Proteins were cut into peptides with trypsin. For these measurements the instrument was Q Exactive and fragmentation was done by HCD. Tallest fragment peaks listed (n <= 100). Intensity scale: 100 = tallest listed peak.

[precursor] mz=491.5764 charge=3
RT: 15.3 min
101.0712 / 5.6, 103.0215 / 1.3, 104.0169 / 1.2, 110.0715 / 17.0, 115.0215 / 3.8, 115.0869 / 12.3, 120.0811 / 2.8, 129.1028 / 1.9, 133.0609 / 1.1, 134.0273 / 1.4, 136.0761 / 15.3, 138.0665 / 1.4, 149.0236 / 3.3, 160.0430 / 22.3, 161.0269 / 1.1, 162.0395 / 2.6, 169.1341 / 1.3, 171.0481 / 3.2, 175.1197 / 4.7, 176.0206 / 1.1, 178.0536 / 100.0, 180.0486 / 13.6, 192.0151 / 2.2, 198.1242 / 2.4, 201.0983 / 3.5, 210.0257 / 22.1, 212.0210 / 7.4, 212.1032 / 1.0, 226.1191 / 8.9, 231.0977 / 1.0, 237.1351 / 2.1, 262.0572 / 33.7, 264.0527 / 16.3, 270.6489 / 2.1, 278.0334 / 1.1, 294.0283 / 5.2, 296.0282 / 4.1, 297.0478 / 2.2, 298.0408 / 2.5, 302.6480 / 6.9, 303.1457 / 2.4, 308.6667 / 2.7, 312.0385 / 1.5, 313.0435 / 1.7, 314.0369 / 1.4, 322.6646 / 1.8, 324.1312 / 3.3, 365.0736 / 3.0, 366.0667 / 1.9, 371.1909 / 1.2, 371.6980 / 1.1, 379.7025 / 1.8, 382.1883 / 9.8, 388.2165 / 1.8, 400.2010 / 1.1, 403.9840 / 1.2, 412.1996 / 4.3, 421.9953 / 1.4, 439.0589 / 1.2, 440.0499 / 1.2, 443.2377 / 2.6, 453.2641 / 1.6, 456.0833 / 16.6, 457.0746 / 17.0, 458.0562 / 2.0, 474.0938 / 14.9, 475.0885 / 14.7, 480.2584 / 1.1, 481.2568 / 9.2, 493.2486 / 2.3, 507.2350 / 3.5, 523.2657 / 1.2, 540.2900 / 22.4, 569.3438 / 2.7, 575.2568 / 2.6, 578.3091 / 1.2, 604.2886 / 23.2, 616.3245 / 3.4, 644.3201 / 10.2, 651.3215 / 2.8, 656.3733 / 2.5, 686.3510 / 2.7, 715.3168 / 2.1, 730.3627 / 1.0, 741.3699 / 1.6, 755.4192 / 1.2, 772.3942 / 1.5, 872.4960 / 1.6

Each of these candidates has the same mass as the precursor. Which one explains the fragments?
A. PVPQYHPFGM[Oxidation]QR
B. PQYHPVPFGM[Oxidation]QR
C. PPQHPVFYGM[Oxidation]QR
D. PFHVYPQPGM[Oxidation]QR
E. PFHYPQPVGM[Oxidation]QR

Choice D, PFHVYPQPGM[Oxidation]QR.

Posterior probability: 99%
Peak labels: 604.2886 is y5; 540.2900 is y5-CH4SO; 110.0715 is imm H; 136.0761 is imm Y; 644.3201 is b5; 382.1883 is b3; 481.2568 is b4; 302.6480 is y5++; 101.0712 is imm Q; 175.1197 is y1; 507.2350 is y4; 616.3245 is a5; 120.0811 is imm F; 443.2377 is y4-CH4SO; 270.6489 is y5-CH4SO++; 715.3168 is y6-NH3; 322.6646 is b5++; 453.2641 is a4; 741.3699 is b6; 371.1909 is b6++